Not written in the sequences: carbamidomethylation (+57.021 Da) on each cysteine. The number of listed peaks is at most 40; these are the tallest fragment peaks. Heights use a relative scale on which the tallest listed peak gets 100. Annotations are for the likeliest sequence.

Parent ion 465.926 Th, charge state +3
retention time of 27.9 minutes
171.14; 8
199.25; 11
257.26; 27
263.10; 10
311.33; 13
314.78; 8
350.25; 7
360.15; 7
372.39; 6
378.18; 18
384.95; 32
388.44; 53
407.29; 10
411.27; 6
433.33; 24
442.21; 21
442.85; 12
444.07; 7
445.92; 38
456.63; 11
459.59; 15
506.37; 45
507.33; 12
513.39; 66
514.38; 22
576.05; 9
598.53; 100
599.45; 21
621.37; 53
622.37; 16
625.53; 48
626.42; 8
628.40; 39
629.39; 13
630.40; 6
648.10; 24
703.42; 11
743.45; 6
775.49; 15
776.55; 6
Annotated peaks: 513.39 [y5+]; 257.26 [y5++]; 628.40 [y6+ +D]; 314.78 [y6++]; 775.49 [y7+ +F]; 388.44 [y7++]; 445.92 [y8++ +D]; 350.25 [b3+ +HVI]; 407.29 [b4+ +G]; 506.37 [b5+ +V]; 621.37 [b6+ +D]; 311.33 [b6++]; 384.95 [b7++ +F]; 442.21 [b8++ +D]; 576.05 [b11++ +PVA]; 625.53 [b12++ +V]; 433.33 [b8-H2O++]; 507.33 [b5+ M+1]; 514.38 [y5+ M+1]; 622.37 [b6+ M+1]; 629.39 [y6+ M+1]; 776.55 [y7+ M+1]
Candidate: HVIGVDFDPVAVK - 99%
Mods: none | Formula: C65H102N16O18 | Backbone bonds with an ion: 8 of 12 | Protein: Ribosomal protein L11 methyltransferase (prmA, A0AAC9QV57) | Protein positions: 199-211 | Precursor neutral mass: 1394.756 Da

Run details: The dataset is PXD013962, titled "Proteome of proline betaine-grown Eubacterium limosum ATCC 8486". Material from Eubacterium limosum was analysed. Sample details: strain: ATCC 8486; material: cells; medium: defined medium with 50 mM proline betaine; treatment: growth substrate proline betaine. enzyme=trypsin. Tandem mass spectra were obtained on Orbitrap Fusion. Expect fragment mass errors of up to 0.5 m/z.